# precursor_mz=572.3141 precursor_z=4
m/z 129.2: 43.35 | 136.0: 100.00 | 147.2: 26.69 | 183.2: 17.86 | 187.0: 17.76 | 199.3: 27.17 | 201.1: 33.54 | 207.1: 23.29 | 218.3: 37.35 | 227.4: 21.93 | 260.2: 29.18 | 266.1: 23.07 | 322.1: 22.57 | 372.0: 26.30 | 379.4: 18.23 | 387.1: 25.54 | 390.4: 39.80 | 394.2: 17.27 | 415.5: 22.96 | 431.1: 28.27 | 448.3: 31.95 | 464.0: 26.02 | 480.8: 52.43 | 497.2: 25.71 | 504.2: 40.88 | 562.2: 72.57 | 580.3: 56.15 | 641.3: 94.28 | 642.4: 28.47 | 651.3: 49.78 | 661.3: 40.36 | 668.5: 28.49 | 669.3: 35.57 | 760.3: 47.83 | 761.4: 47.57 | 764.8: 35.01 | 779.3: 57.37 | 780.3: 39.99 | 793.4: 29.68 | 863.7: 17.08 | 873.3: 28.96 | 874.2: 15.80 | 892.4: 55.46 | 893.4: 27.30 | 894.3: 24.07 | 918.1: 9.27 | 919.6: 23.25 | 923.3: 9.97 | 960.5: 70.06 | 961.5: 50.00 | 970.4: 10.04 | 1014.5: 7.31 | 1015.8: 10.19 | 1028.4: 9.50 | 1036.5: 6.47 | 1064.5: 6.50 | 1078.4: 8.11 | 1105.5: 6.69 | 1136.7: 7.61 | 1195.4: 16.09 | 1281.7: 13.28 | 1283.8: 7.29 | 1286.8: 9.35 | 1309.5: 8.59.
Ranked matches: {"DIHTLAQLISAYSLVDAEKAK": "99%"}
Modifications: none; Formula: C102H168N26O33; Calculated mass: 2285.2267 Da; Cleavages seen: 12 of 20; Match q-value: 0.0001; Protein match: Signal recognition particle subunit SRP72 (srp72.S, Q6GNA6); Neutral mass: 2285.227 Da; Stretches of unproven order: D1-L5, S10-A11, D16-K19
Fragment annotation: y1 (147.2) | y2 (218.3) | y6 (661.3) | y7 (760.3) | y8 (873.3) | y9 (960.5) | y9^2+ (480.8) | y10^2+ (562.2) | y12 (1281.7) | b5 (580.3) | b6 (651.3) | b7 (779.3) | b7^2+ (390.4) | b8 (892.4) | y1-18 (129.2) | y10-18 (1105.5) | a2 (201.1) | a10 (1064.5) | y12^2+ or y18^3+ (641.3) | Imm-Y (136.0) | y8 iso1 (874.2) | b8 iso1 (893.4) | y9 iso1 (961.5)

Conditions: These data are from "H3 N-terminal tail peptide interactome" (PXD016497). Material from Xenopus laevis was analysed. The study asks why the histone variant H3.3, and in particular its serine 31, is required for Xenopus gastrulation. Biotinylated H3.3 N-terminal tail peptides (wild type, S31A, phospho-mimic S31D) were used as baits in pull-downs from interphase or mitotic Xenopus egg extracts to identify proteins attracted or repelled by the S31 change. Recorded for this sample: material: egg extract; extract: biotinylated H3.3 N-terminal tail peptide pull-down, streptavidin beads. The protease used was trypsin. The instrument was Orbitrap Fusion, and the fragmentation method was HCD. Fragments were measured at unit resolution, so match them within 0.5 m/z.